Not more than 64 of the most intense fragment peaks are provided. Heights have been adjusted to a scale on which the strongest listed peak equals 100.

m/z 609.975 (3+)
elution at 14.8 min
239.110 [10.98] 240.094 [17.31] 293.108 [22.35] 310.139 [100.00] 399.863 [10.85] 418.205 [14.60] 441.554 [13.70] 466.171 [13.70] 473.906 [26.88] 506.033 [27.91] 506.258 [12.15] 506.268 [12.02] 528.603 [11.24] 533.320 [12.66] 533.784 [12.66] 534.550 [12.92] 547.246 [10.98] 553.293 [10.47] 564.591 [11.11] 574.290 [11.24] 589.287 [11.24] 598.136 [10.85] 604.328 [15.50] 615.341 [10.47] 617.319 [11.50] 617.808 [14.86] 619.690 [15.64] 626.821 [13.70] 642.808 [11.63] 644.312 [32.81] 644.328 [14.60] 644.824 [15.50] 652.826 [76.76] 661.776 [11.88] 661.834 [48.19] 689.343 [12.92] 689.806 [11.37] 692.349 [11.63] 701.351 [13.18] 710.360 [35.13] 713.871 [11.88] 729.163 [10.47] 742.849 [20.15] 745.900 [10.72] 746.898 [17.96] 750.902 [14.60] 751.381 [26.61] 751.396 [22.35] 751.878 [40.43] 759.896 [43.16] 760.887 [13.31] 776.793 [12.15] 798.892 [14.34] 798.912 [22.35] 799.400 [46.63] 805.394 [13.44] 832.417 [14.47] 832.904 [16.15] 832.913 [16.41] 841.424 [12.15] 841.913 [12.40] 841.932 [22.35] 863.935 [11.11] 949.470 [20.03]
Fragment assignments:
- 310.139: y2+ +YQ
- 506.258: y4+ +PV
- 661.834: b12++
- 710.360: b13++ +P
- 759.896: b14++ +V
- 841.424: b15++ +Y
- 841.913: y15-NH3++
- 418.205: b7-H2O++
- 949.470: b8-NH3+
- 574.290: b10-NH3++
- 652.826: b12-H2O++
- 701.351: b13-H2O++
- 751.381: b14-NH3++
- 832.417: b15-H2O++
- 832.913: b15-NH3++
- 751.878: b14-NH3++ M+1
- 841.932: b15++ M+1
Rank 1: QQPQPHHIPTSAPVYQ
Estimated confidence: 90%
Molecular formula: C82H122N24O24 | Theoretical neutral mass: 1826.9064 Da | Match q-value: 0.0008 | Protein match: LIM and SH3 domain protein 1 (Lasp1, Q61792) | Location: 159-174 | Species: Mus musculus | Residues whose order the peaks leave open: Q1-A12

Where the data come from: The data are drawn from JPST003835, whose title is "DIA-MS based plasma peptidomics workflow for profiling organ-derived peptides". Sample species: Mus musculus. Sample details: material: kidney; extract: endogenous peptide extract. No protease was used to prepare these peptides. Acquisition instrument: timsTOF HT.